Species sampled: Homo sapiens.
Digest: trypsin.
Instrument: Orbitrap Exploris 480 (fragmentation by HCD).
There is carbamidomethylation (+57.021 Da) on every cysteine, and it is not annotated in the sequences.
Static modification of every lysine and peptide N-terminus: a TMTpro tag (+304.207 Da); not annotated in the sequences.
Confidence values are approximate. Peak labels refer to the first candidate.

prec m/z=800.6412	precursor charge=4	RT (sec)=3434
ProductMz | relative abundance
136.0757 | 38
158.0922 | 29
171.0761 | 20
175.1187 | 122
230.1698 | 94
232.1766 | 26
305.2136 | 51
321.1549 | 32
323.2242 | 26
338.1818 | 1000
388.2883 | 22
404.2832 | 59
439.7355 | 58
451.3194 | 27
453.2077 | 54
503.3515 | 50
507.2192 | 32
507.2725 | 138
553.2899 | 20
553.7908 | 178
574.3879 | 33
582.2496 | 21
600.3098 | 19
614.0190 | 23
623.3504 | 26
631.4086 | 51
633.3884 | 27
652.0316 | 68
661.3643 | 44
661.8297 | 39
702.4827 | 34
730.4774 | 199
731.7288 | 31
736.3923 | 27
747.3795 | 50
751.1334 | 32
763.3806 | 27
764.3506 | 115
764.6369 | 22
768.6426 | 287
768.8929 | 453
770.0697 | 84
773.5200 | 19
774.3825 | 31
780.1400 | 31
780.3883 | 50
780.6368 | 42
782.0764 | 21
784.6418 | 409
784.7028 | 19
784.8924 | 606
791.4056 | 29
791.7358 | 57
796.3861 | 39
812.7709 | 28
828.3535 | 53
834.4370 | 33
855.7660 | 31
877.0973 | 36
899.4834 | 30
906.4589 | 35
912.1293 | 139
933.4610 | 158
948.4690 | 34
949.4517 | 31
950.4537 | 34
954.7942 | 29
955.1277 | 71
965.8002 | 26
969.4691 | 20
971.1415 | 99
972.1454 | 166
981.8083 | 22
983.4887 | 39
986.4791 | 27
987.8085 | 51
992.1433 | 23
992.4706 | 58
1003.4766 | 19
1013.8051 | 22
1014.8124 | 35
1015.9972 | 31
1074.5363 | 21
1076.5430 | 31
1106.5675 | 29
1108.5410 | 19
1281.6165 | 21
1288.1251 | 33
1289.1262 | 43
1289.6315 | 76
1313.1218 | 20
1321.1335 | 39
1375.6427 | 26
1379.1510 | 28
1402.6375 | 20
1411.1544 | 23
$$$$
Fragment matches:
y1 +R 175.12
y2 +Y 338.18
y3 +D 453.21
y4 +E 582.25
y6 +M(+15.99)V 828.35
b2 +SD 507.27
b5++ +QSR 439.74
b7 +LD 1106.57
b7++ 553.79
b9++ +SE 661.83
b11+++ +LK 623.35
b12+++ +N 661.36
b15+++ +M(+15.99)QD 791.41
b19+++ 954.79
y1-NH3 158.09
y2-NH3 321.15
y6-CH4SO 764.35
precursor-CH4SO++++ 784.64
precursor-NH3++++ 796.39
Y immonium 136.08
tag ion 305.21
precursor-CH4SO++++ M+1 784.89
b15+++ M+1 791.74
b19+++ M+1 955.13
Top hit: SDQSRLDSELKNM(+15.99)QDM(+15.99)VEDYR
Match probability: 99%
Lower-ranked matches: none found
PTMs: oxidation on M13 and oxidation on M16
Share of listed intensity explained: 47%
Source protein: Keratin, type II cytoskeletal 1 (KRT1, P04264)
Location: 247-267
Residues whose order the peaks leave open: S1-D2, Q3-R5, L6-D7, S8-E9, L10-K11, M13-D15, M16-V17